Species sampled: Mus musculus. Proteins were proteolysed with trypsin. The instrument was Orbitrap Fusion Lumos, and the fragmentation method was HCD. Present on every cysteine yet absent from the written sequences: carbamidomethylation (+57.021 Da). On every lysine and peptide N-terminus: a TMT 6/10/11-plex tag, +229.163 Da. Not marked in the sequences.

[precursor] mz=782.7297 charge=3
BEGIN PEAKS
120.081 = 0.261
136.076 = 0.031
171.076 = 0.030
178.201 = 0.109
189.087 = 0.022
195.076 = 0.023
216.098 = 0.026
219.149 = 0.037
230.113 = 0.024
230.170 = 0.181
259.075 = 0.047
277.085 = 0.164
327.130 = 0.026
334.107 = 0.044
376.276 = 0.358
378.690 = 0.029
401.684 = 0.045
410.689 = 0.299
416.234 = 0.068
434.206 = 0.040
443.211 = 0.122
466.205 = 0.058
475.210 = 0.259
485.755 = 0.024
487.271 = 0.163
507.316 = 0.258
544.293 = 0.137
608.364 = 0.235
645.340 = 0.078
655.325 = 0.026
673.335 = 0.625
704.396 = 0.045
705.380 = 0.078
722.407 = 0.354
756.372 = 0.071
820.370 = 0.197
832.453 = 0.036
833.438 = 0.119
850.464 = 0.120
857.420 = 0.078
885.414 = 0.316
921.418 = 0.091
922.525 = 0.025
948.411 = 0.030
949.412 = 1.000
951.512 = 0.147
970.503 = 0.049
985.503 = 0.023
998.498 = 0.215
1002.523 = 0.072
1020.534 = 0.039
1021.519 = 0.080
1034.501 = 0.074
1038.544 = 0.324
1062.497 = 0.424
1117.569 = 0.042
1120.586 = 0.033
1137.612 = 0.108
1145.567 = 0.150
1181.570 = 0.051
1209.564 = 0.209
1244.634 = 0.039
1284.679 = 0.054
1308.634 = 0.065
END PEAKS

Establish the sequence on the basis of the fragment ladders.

For precursor m/z 782.7297 and charge 3+: neutral mass 2345.167 Da.

The y ions, taken from the C-terminus, build up from water plus a proton (19.018):
y1 376.276: +357.258 = K(+229.16)
y2 507.316: +131.040 = M
y3 608.364: +101.048 = T
y4 722.407: +114.043 = N
y5 850.464: +128.057 = Q
y6 951.512: +101.048 = T
y7 1038.544: +87.032 = S
y8 1137.612: +99.068 = V
y9 1284.679: +147.067 = F
From the last y ion to the whole peptide (MH+): 1061.50 = a gap, left open

b ions, from the N-terminus, starting at a proton (1.007):
b? 416.234: +415.227 = perhaps W, or A + D, or E + G, after taking off the terminal +229.16 (order unknown)
b? 487.271: +71.037 = A
b? 544.293: +57.022 = G
b? 673.335: +129.042 = E
b? 820.370: +147.035 = M(+15.99)
b? 949.412: +129.042 = E
b? 1062.497: +113.085 = L/I
b? 1209.564: +147.067 = F
b? 1308.634: +99.070 = V

Together the steps give (415.227 Da)AGEM[Oxidation]ELFVSTQNTMK, with each open stretch written as its mass. L = Leu or Ile.

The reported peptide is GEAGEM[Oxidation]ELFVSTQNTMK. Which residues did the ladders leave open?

415.227 Da is [TMT6plex]-GE, whose residues add up to 415.227.
Total: 2345.165 Da calculated, 2345.167 Da from the precursor.

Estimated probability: 0.99
Matched peaks: 949.412 (b7+), 673.335 (b5+), 1062.497 (b8+), 376.276 (y1+), 722.407 (y4+), 1038.544 (y7+), 885.414 (b7-CH4SO+), 120.081 (immonium F), 507.316 (y2+), 608.364 (y3+), 998.498 (b8-CH4SO+), 1209.564 (b9+), 820.370 (b6+), 230.170 (whole tag), 277.085 (internal EM[Oxidation]), 487.271 (b3+), 1145.567 (b9-CH4SO+), 951.512 (y6+), 544.293 (b4+), 850.464 (y5+), 833.438 (y5-NH3+), 1137.612 (y8+), 921.418 (a7+), 1021.519 (y7-NH3+), 645.340 (a5+), 705.380 (y4-NH3+), 1034.501 (a8+), 756.372 (b6-CH4SO+), 416.234 (b2+), 1308.634 (b10+), 1284.679 (y9+), 1181.570 (a9+), 259.075 (internal EM[Oxidation]-H2O), 704.396 (y4-H2O+), 334.107 (internal GEM[Oxidation]), 1020.534 (y7-H2O+), 1244.634 (b10-CH4SO+), 832.453 (y5-H2O+), 1120.586 (y8-NH3+), 171.076 (internal ST-H2O), 216.098 (internal NT), 655.325 (b5-H2O+), 230.113 (internal TQ), 189.087 (internal ST)